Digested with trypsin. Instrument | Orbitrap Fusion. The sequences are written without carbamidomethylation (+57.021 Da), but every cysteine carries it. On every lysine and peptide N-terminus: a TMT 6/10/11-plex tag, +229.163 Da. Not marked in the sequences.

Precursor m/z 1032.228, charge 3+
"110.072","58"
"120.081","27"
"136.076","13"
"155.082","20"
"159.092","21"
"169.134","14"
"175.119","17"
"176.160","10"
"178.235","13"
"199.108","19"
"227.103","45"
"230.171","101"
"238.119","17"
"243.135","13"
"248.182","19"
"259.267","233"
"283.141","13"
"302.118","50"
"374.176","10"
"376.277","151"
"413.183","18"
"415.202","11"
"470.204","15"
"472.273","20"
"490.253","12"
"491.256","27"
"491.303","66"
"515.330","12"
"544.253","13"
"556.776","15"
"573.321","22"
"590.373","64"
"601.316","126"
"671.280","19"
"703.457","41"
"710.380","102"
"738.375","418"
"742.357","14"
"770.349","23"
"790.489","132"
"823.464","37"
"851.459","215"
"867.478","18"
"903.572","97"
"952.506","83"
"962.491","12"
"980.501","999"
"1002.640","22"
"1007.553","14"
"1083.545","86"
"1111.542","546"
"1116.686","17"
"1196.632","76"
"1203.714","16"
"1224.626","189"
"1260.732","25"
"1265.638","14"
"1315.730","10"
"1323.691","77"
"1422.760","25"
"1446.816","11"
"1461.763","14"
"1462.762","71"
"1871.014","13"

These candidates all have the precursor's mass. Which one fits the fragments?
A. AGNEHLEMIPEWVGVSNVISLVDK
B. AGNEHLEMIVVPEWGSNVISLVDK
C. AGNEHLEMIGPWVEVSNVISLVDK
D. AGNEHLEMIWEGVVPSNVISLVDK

B

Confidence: 0.99
Marked peaks: 110.07 = immonium H; 159.09 = immonium W; 199.11 = PE-CO internal; 227.10 = PE internal; 230.17 = whole tag; 243.14 = LE internal; 374.18 = LEM internal; 376.28 = y(1); 413.18 = PEW internal; 470.20 = PEWG internal; 472.27 = b(3); 491.30 = y(2); 573.32 = a(4); 590.37 = y(3); 601.32 = b(4); 671.28 = PEWGSN internal; 703.46 = y(4); 710.38 = a(5); 738.38 = b(5); 790.49 = y(5); 823.46 = a(6); 851.46 = b(6); 903.57 = y(6); 952.51 = a(7); 962.49 = b(7)-H2O; 980.50 = b(7); 1002.64 = y(7); 1083.55 = a(8); 1111.54 = b(8); 1116.69 = y(8); 1196.63 = a(9); 1203.71 = y(9); 1224.63 = b(9); 1260.73 = y(10); 1323.69 = b(10); 1422.76 = b(11); 1446.82 = y(11)